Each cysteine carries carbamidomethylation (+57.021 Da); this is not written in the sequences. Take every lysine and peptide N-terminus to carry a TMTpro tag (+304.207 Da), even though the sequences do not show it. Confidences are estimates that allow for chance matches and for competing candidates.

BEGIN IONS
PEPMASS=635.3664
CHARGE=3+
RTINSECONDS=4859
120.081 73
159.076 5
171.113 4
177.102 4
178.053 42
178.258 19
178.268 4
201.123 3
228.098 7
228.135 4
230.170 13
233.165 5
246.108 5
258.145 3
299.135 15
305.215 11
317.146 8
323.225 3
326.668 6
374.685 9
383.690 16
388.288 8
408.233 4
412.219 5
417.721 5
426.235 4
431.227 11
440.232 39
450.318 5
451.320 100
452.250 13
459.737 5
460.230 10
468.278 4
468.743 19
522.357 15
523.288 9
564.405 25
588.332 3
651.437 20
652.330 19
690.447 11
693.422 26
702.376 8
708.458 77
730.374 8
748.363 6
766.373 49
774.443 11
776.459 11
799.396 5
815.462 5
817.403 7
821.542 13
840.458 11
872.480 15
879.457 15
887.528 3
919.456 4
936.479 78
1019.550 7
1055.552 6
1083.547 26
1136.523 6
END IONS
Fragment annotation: 451.320 -> y1, 564.405 -> y2, 651.437 -> y3, 708.458 -> y4, 821.542 -> y5, 452.250 -> b1, 523.288 -> b2, 652.330 -> b3, 766.373 -> b4, 879.457 -> b5, 936.479 -> b6, 1083.547 -> b7, 690.447 -> y4-18, 588.332 -> b3-64, 702.376 -> b4-64, 748.363 -> b4-18, 815.462 -> b5-64, 872.480 -> b6-64, 919.456 -> b6-17, 1019.550 -> b7-64, 1055.552 -> a7, 171.113 -> internal-LG, 201.123 -> internal-SL, 228.135 -> internal-NL, 258.145 -> internal-LGS, 120.081 -> imm(F), 305.215 -> intact tag
Suggested sequence: M[Oxidation]AENLGFLGSLK 0.99
Monoisotopic mass: 1903.0734 Da | Measured neutral mass: 1903.077 Da | Residues the ladder does not order: none

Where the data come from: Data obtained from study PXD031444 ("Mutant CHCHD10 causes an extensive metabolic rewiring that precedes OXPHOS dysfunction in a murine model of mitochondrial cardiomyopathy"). The sample derives from Mus musculus. The sample: material: heart. The protein sample was treated with trypsin for digestion. Spectra from Orbitrap Fusion Lumos, fragmentation method HCD.